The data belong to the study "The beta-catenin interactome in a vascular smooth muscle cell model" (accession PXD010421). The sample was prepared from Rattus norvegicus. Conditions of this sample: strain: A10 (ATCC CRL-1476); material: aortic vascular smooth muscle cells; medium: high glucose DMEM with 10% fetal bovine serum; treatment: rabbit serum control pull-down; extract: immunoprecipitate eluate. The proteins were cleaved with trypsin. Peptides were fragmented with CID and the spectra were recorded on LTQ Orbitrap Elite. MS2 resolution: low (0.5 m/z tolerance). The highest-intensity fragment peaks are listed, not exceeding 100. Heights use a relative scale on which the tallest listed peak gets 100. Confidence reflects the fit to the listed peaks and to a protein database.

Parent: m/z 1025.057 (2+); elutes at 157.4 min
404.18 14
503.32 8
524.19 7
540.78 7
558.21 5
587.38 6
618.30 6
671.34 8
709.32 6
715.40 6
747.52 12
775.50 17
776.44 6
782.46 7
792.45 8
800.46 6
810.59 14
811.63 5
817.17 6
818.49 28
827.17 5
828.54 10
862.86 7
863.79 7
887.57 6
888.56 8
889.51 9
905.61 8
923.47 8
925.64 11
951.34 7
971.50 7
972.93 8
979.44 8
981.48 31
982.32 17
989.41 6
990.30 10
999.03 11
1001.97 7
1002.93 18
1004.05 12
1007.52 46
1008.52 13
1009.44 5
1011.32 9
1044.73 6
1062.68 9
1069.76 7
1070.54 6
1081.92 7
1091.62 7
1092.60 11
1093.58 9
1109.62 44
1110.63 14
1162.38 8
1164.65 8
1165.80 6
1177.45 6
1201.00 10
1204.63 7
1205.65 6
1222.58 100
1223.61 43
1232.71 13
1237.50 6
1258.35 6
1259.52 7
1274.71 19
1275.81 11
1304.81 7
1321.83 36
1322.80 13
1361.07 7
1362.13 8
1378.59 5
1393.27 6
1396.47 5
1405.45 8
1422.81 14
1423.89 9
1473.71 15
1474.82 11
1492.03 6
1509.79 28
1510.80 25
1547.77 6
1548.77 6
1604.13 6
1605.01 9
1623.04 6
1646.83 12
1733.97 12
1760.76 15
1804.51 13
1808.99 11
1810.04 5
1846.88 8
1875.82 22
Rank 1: (cam)-NC(cam)LLLLTYLISELEAAR
Assignment confidence: less likely, 30%
Other contenders: n/a
Precursor neutral mass: 2048.099 Da
Peak assignments:
y7 775.50
y8 888.56
y10 1164.65
y13 1492.03
y14 1605.01
b4 558.21
b5 671.34
b10 1274.71
b12-NH3 or y13-H2O 1473.71
y7 iso1 776.44
y10 iso1 1165.80
b10 iso1 1275.81